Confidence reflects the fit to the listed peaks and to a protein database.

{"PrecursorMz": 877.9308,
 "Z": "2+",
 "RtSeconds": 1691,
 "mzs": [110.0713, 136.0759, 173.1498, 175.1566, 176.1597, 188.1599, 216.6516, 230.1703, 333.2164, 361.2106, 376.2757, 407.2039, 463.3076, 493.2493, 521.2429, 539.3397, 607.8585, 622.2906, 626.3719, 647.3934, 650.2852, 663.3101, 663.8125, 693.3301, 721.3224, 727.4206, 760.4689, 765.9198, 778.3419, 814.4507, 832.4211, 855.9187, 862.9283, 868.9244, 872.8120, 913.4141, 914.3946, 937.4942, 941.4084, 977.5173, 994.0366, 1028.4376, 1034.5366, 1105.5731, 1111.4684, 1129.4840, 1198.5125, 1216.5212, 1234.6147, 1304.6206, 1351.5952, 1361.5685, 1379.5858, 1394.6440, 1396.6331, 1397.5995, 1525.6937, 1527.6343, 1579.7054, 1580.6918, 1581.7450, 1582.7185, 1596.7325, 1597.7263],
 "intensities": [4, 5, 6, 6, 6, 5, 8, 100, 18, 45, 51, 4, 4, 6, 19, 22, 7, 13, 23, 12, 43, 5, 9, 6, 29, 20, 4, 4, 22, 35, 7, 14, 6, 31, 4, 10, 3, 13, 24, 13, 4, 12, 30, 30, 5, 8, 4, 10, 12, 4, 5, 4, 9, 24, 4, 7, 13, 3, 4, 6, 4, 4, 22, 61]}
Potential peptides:
  [+229.1629]-MC[+57.0215]EAGYSTSYK[+229.1629] - confident
Modified residues: a TMT 6/10/11-plex tag on the N-terminus, carbamidomethylation on C2 and a TMT 6/10/11-plex tag on K11; Theoretical neutral mass: 1753.8421 Da; Share of listed intensity explained: 72%; Bond coverage: 10 of 10; Order not shown by the fragments: none
Fragment ions:
m/z 136.0759: immonium Y
m/z 230.1703: intact tag
m/z 333.2164: a1
m/z 361.2106: b1
m/z 376.2757: y1
m/z 493.2493: a2
m/z 521.2429: b2
m/z 539.3397: y2
m/z 622.2906: a3
m/z 626.3719: y3
m/z 650.2852: b3
m/z 693.3301: a4
m/z 721.3224: b4
m/z 727.4206: y4
m/z 778.3419: b5
m/z 814.4507: y5
m/z 868.9244: precursor-H2O²⁺
m/z 913.4141: a6
m/z 941.4084: b6
m/z 977.5173: y6
m/z 1028.4376: b7
m/z 1034.5366: y7
m/z 1105.5731: y8
m/z 1111.4684: b8-H2O
m/z 1129.4840: b8
m/z 1198.5125: b9-H2O
m/z 1216.5212: b9
m/z 1234.6147: y9
m/z 1351.5952: a10
m/z 1361.5685: b10-H2O
m/z 1379.5858: b10
m/z 1394.6440: y10

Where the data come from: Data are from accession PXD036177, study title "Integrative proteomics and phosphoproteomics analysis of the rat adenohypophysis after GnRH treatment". Sample species: Rattus norvegicus. Proteins were cut into peptides with trypsin. Tandem mass spectra were obtained on Q Exactive HF by means of HCD fragmentation.